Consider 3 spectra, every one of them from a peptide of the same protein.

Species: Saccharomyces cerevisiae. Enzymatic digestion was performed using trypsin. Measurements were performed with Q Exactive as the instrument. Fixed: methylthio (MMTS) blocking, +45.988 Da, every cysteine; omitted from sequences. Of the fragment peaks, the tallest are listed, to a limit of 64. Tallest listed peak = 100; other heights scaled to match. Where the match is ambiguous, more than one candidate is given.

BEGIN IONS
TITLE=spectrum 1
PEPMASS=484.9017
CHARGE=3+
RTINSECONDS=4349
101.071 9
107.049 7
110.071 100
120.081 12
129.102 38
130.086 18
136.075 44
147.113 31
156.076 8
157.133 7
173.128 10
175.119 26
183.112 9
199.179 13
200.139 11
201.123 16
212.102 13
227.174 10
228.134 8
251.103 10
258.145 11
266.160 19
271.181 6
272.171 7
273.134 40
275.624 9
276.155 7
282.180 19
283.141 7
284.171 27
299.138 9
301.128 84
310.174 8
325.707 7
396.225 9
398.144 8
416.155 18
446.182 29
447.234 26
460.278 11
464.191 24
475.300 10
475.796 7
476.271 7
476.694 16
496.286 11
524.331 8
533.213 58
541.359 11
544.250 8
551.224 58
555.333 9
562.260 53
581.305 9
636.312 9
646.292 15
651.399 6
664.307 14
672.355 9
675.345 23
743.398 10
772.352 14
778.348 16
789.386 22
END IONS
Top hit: HYYSLNIDYHK (99%)
Ions assigned:
110.071 → immonium H
301.128 → b2
533.213 → b4-H2O
551.224 → b4
562.260 → y4
136.075 → immonium Y
273.134 → a2
129.102 → y1-H2O
147.113 → y1
446.182 → b3-H2O
284.171 → y2
447.234 → y3
464.191 → b3
675.345 → y5
789.386 → y6
266.160 → y2-H2O
130.086 → y1-NH3
416.155 → DYH internal
778.348 → b6
201.123 → SL internal
646.292 → b5-H2O
664.307 → b5
200.139 → LN-CO internal
251.103 → YS internal
173.128 → SL-CO internal
183.112 → SL-H2O internal
636.312 → a5
544.250 → y4-H2O
228.134 → LN internal

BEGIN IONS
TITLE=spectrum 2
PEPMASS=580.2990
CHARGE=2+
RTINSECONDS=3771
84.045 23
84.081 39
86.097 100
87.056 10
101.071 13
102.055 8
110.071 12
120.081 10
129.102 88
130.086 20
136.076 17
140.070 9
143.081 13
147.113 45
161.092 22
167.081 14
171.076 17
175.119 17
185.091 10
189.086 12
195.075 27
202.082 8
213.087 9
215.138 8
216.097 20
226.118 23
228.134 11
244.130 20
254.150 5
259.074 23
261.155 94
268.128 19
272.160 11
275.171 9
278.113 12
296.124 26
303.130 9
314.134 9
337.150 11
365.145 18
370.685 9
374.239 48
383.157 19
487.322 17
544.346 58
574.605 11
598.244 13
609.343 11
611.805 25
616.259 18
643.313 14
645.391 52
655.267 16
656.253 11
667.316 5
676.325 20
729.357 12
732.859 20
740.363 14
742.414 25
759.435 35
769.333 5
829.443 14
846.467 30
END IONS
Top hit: [Gln->pyro-Glu]-QTTSNTGLLNK (99%)
Ions assigned:
86.097 → immonium L/I
261.155 → y2
129.102 → y1-H2O
544.346 → y5
645.391 → y6
374.239 → y3
147.113 → y1
84.081 → immonium K-NH3
759.435 → y7
846.467 → y8
195.075 → b2-H2O
296.124 → b3-H2O
742.414 → y7-NH3
84.045 → a1
161.092 → TS-CO internal
216.097 → NT internal
130.086 → y1-NH3
244.130 → y2-NH3
383.157 → b4-H2O
616.259 → b6
487.322 → y4
171.076 → TS-H2O internal
655.267 → b7-H2O
829.443 → y8-NH3
101.071 → immonium Q
598.244 → b6-H2O
189.086 → TS internal
656.253 → b7-NH3
228.134 → LN internal
272.160 → TGL internal
87.056 → immonium N
185.091 → a2
303.130 → TSN internal
213.087 → b2
314.134 → b3
202.082 → SN internal
769.333 → b8-NH3
254.150 → TGL-H2O internal

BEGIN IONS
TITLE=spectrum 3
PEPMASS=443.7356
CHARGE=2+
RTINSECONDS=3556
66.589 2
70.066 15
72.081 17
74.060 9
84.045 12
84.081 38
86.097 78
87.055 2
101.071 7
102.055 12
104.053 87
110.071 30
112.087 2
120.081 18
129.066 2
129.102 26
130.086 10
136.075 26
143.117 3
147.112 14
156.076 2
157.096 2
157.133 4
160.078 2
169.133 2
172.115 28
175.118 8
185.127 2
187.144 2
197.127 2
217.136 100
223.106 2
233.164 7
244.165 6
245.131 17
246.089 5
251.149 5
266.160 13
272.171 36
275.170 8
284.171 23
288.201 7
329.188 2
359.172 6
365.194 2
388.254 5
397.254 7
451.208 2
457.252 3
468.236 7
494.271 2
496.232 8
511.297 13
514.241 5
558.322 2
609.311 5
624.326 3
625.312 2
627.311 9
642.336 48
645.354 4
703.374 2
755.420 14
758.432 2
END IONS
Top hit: MLMNLHK (99%)
Ions assigned:
217.136 → a2
104.053 → immonium M
86.097 → immonium L/I
642.336 → y5
84.081 → immonium K-NH3
110.071 → immonium H
129.102 → y1-H2O
284.171 → y2
245.131 → b2
755.420 → y6
147.112 → y1
266.160 → y2-H2O
511.297 → y4
130.086 → y1-NH3
496.232 → MNLH internal
397.254 → y3
359.172 → LMN internal
251.149 → LH internal
246.089 → MN internal
494.271 → y4-NH3
625.312 → y5-NH3
87.055 → immonium N
365.194 → NLH internal

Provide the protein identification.
Ubiquitin carboxyl-terminal hydrolase RPN11 (RPN11, P43588).

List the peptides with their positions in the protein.
QTTSNTGLLNK (172-182), HYYSLNIDYHK (195-205), MLMNLHK (212-218).

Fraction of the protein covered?
Covered residues: 29/306 (9%).